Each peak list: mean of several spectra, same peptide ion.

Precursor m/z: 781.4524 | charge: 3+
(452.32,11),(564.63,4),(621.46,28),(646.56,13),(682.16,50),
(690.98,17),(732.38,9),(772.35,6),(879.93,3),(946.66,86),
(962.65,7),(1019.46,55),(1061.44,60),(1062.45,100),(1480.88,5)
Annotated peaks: 621.46 is y_3, 646.56 is b_10-H2O++, 682.16 is b_11-H2O++, 690.98 is b_11++, 732.38 is b_5, 946.66 is b_16++, 962.65 is y_6
Putative peptide: [iTRAQ8plex]-SLGLGDLDFSAVIEAVK[iTRAQ8plex] (0.60)

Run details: Taxonomy: Arabidopsis thaliana. The fragmentation method was CID. The fragment scans are low resolution (about ±0.5 m/z).